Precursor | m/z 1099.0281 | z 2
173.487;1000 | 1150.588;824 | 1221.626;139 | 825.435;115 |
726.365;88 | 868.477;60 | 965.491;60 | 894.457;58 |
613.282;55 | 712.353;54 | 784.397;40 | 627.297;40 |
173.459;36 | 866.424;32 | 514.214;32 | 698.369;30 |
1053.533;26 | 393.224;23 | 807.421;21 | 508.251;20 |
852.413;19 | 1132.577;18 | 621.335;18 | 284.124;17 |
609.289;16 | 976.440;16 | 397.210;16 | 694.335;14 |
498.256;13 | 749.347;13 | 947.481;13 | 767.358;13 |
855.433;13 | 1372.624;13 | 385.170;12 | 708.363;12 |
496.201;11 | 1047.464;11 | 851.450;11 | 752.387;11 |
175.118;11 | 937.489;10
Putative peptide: LPADTEVVC[+47.9847]APPTAYIDFAR
Confidence: probable, 90%
Mods: trioxidation on C9
Formula: C97H149N23O33S
Matched intensity: 53%
Bonds covered: 14 of 19
Neutral mass: 2196.042 Da
Labelled peaks:
m/z 1150.588: y10
m/z 1221.626: y11
m/z 825.435: b8
m/z 726.365: b7
m/z 613.282: internal-PADTEV
m/z 784.397: y6
m/z 627.297: b6
m/z 514.214: internal-PADTE
m/z 698.369: a7
m/z 1053.533: y9
m/z 393.224: y3
m/z 807.421: b8-H2O
m/z 508.251: y4
m/z 1132.577: y10-H2O
m/z 621.335: y5
m/z 284.124: internal-PAD
m/z 609.289: b6-H2O
m/z 397.210: b4
m/z 498.256: b5
m/z 855.433: y7
m/z 1372.624: y12
m/z 385.170: internal-PADT
m/z 1047.464: b10
m/z 175.118: y1

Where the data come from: Organism: Sus scrofa. Sample details: material: small intestinal submucosa; treatment: decellularized (commercial). Proteins were digested with trypsin. Spectra were acquired on Orbitrap Fusion.